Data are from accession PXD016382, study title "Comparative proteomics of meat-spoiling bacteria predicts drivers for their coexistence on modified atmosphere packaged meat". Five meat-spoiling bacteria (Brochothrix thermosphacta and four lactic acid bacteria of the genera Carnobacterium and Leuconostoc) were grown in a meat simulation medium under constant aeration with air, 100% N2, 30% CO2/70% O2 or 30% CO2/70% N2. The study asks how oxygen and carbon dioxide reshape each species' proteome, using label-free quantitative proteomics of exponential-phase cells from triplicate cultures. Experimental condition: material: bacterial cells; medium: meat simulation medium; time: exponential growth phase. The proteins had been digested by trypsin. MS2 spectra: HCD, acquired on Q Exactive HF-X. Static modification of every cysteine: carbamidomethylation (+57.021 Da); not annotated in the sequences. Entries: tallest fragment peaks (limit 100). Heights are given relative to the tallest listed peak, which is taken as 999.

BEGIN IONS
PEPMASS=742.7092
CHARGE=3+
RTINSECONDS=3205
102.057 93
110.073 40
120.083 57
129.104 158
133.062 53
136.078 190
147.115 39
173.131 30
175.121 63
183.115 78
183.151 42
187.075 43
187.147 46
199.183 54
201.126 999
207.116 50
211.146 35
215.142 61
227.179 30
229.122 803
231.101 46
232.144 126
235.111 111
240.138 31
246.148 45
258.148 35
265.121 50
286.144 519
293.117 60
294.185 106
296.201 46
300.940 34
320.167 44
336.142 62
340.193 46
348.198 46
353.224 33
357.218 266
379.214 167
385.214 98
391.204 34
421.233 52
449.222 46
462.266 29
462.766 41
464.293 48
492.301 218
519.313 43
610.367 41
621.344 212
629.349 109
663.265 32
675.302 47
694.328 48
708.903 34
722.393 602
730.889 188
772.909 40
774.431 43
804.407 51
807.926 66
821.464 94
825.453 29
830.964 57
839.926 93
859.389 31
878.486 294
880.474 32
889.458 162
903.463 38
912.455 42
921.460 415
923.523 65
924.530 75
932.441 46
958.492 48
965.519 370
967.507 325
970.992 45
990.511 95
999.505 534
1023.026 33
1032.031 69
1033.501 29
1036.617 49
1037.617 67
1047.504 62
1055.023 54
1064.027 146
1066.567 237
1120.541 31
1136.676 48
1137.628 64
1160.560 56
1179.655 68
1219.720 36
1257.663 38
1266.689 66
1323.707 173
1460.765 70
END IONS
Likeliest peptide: VEGVYAM[+15.9949]HGSLTSGVTELFGR 0.99
Calculated monoisotopic mass: 2225.0787 Da
Precursor mass error: +12.2 ppm
Intensity explained: 76%
Backbone bonds with an ion: 20 of 20
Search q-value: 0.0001
Fragment matches:
175.121,y1
232.144,y2
379.214,y3
492.301,y4
621.344,y5
722.393,y6
821.464,y7
878.486,y8
965.519,y9
1066.567,y10
1179.655,y11
1266.689,y12
1323.707,y13
1460.765,y14
730.889,y14(2+)
804.407,y15(2+)
839.926,y16(2+)
921.460,y17(2+)
970.992,y18(2+)
999.505,y19(2+)
1064.027,y20(2+)
229.122,b2
286.144,b3
385.214,b4
1160.560,b11
807.926,y16-CH4SO(2+)
889.458,y17-CH4SO(2+)
912.455,y17-H2O(2+)
967.507,y19-CH4SO(2+)
1032.031,y20-CH4SO(2+)
1055.023,y20-H2O(2+)
694.328,b14-H2O(2+)
201.126,a2
258.148,a3
357.218,a4
187.075,int(EG)
187.147,int(LT-CO)
207.116,int(YA-CO)
215.142,int(LT)
231.101,int(TE)
235.111,int(YA)
320.167,int(GVY)
391.204,int(GVYA)
102.057,E immonium
110.073,H immonium
120.083,F immonium
136.078,Y immonium